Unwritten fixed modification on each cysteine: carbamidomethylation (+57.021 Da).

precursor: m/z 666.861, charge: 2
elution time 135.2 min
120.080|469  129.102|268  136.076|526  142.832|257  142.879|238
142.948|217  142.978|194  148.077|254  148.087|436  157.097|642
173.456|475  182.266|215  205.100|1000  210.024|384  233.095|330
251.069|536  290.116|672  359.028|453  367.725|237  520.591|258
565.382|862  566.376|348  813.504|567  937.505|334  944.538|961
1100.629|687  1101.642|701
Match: TMGVMFTPLTVK[Label:13C(6)15N(2)] - fairly confident, 90%
Modified residues: a heavy SILAC label on K12
Molecular formula: C54[13C]6H101N11[15N]2O16S2
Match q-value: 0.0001
From protein: Eukaryotic translation initiation factor 3 subunit F (EIF3F, O00303)
Position in protein: 227-238
Measured neutral mass: 1331.707 Da
Peak labels: 120.080 imm(F), 129.102 int. GV-CO, 157.097 int. GV, 205.100 a2+, 233.095 b2+, 290.116 b3+, 565.382 y5+, 813.504 y7+, 944.538 y8+, 1100.629 y10+, 1101.642 y10+ iso1

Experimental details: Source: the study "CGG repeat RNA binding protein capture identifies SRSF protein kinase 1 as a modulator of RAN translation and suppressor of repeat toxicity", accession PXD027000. Material from Homo sapiens was analysed. Recorded for this sample: strain: HEK293T; material: cells; extract: FLAG pull-down of PP7-tagged RNA. Protein digestion was performed with trypsin. Setup: Orbitrap Fusion, HCD.